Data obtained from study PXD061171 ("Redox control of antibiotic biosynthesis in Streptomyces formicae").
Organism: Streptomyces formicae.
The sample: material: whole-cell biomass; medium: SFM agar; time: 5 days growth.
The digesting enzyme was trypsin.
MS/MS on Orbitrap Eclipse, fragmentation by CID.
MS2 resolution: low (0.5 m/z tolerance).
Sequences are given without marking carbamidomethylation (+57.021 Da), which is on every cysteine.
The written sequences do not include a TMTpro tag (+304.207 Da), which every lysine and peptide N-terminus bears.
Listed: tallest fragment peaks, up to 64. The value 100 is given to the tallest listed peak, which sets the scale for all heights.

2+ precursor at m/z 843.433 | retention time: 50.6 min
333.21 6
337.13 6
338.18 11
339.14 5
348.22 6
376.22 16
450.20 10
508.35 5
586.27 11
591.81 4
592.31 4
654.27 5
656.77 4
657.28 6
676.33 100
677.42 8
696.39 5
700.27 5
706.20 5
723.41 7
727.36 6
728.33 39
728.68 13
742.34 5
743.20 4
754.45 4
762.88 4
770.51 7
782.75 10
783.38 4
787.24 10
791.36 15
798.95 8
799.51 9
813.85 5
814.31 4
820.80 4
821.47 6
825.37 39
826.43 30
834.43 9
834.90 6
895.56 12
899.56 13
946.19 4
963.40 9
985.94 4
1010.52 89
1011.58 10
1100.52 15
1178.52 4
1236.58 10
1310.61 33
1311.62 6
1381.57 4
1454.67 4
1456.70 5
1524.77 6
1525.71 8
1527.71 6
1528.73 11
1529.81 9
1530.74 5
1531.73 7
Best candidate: APIHGDDPEAFGR
P(correct): 50%
Close rivals: APLHGDDPEAFGR 50%
Leucine and isoleucine cannot be told apart here.
Fragment annotation (best match): y4 (450.20), y6 (676.33), y7 (791.36), y9 (963.40), y10 (1100.52), y12 (1310.61), b1 (376.22), b3 (586.27), b4 (723.41), b6 (895.56), b7 (1010.52), b9 (1236.58), b11 (1454.67), b11(2+) (728.33), a1 (348.22), p-H2O(2+) (834.43), y6+i (677.42), b7+i (1011.58), y12+i (1311.62)